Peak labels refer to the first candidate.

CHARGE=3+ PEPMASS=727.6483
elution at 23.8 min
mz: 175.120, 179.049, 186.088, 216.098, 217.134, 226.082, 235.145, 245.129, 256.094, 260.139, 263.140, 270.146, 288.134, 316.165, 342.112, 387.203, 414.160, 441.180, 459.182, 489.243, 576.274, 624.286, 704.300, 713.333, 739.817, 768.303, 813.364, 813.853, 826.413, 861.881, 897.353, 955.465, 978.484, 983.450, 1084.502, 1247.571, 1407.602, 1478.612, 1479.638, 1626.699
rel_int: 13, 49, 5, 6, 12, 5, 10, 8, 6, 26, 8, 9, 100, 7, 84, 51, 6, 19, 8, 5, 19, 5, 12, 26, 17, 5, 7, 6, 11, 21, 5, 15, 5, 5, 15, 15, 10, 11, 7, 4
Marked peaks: y1+ at 175.120 | y4+ at 489.243 | y4++ at 245.129 | y5+ at 576.274 | y6+ at 713.333 | y7+ at 826.413 | y8+ at 955.465 | y9+ at 1084.502 | y10+ at 1247.571 | y10++ at 624.286 | y11+ at 1407.602 | y11++ at 704.300 | y12+ at 1478.612 | y12++ at 739.817 | y13++ at 813.364 | y14++ at 861.881 | b5+ at 459.182 | b3-H2O+ at 256.094 | b5-H2O+ at 441.180 | int APF at 316.165 | int APFA at 387.203 | int PFAC(cam)YE at 768.303
First choice: GSENAPFAC(cam)YEEIHSQADR
How sure: 99%
Elemental formula: C91H133N27O34S
Theoretical neutral mass: 2179.9229 Da
Precursor mass error: +0.1 ppm
Share of listed intensity explained: 46%
Backbone bonds with an ion: 12 of 18
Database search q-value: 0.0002
Residues whose order the peaks leave open: G1-A5, Q16-D18

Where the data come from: Taxon: Mustela nigripes. The sample: material: semen (pooled by diet group); method: C18 nanoLC 60 min, Orbitrap Exploris 480, data-dependent acquisition. The digest was prepared with trypsin.